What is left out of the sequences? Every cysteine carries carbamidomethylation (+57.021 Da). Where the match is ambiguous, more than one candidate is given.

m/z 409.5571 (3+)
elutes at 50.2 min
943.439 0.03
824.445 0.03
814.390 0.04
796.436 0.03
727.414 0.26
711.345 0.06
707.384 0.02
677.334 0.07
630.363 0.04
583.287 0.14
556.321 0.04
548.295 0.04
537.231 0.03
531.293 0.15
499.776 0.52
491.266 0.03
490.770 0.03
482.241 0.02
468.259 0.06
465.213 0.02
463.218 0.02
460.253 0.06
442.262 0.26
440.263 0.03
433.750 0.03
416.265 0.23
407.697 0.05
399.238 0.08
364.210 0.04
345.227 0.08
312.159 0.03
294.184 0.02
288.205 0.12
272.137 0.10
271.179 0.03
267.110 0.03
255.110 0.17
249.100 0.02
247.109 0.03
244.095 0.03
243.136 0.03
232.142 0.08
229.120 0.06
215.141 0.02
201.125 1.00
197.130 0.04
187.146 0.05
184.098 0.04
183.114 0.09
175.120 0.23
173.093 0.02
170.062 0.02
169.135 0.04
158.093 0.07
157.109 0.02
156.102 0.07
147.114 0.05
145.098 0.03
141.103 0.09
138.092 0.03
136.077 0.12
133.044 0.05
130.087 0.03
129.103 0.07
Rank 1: DLDRPVDQIR (0.99)
Modified residues: none | Chemical formula: C51H87N17O18 | Calculated mass: 1225.6415 Da | Intensity explained: 65% | Backbone bonds with an ion: 9 of 9 | Residues whose order the peaks leave open: none
Matched peaks: 201.13 a2, 499.78 y8^2, 727.41 y6, 442.26 y7^2, 175.12 y1, 416.27 y3, 531.29 y4, 288.21 y2, 272.14 DR internal, 399.24 y3-NH3, 158.09 y1-NH3, 229.12 b2, 468.26 DRPV internal, 364.21 y6^2, 197.13 PV internal, 630.36 y5, 169.14 PV-CO internal, 556.32 y9^2, 433.75 y7-NH3^2, 491.27 y8-NH3^2, 244.10 DQ internal, 271.18 y2-NH3, 312.16 PVD internal, 490.77 y8-H2O^2, 157.11 y1-H2O, 482.24 b4-H2O

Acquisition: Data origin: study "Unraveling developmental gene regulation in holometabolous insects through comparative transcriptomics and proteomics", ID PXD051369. Taxon: Bombyx mori. Sample conditions: material: whole animal; time: egg, freshly laid (white); stage: egg. Protease for the digest: trypsin. Note that the data were acquired on Orbitrap Exploris 480 with HCD fragmentation.